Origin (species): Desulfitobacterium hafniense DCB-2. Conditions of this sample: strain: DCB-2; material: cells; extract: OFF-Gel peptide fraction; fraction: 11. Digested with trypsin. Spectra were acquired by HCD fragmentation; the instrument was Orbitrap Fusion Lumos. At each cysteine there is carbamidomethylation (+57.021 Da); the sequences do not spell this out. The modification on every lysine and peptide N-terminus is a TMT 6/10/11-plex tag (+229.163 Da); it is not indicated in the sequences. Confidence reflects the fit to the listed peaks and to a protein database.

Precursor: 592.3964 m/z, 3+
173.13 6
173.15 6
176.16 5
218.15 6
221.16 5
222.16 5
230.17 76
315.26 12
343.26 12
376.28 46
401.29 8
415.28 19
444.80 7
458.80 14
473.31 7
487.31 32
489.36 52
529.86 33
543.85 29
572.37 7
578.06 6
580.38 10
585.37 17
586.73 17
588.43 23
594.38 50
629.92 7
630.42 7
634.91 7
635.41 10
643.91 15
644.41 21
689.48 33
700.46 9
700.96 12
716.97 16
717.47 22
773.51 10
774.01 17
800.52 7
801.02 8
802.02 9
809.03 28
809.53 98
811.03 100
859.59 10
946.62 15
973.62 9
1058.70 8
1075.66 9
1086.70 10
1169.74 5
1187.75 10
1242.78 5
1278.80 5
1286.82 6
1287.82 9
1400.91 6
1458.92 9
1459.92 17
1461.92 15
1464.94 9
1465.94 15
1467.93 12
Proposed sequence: IKESGLTVLK
Match confidence: secure
Modified residues: only the fixed ones; Molecular formula: C73[13C]12H150N15[15N]3O21; Calculated mass: 1774.1537 Da; Mass error: +7.7 ppm; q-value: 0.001; Taxon: Desulfitobacterium hafniense
Annotation:
173.13 6 n/a
173.15 6 n/a
176.16 5 n/a
218.15 6 n/a
221.16 5 n/a
222.16 5 n/a
230.17 76 intact tag
315.26 12 a(1)
343.26 12 b(1)
376.28 46 y(1)
401.29 8 n/a
415.28 19 b(3)(2+)
444.80 7 n/a
458.80 14 b(4)(2+)
473.31 7 n/a
487.31 32 b(5)(2+)
489.36 52 y(2)
529.86 33 n/a
543.85 29 b(6)(2+)
572.37 7 n/a
578.06 6 n/a
580.38 10 n/a
585.37 17 b(7)-18(2+)
586.73 17 precursor-17(3+)
588.43 23 y(3)
594.38 50 b(7)(2+)
629.92 7 n/a
630.42 7 n/a
634.91 7 b(8)-18(2+)
635.41 10 b(8)-18(2+) M+1
643.91 15 b(8)(2+)
644.41 21 b(8)(2+) M+1
689.48 33 y(4)
700.46 9 b(9)(2+)
700.96 12 b(9)(2+) M+1
716.97 16 y(9)(2+)
717.47 22 y(9)(2+) M+1
773.51 10 n/a
774.01 17 n/a
800.52 7 n/a
801.02 8 n/a
802.02 9 n/a
809.03 28 n/a
809.53 98 n/a
811.03 100 n/a
859.59 10 y(6)
946.62 15 y(7)
973.62 9 b(5)
1058.70 8 a(6)
1075.66 9 y(8)
1086.70 10 b(6)
1169.74 5 b(7)-18
1187.75 10 b(7)
1242.78 5 n/a
1278.80 5 n/a
1286.82 6 b(8)
1287.82 9 b(8) M+1
1400.91 6 n/a
1458.92 9 n/a
1459.92 17 n/a
1461.92 15 n/a
1464.94 9 n/a
1465.94 15 n/a
1467.93 12 n/a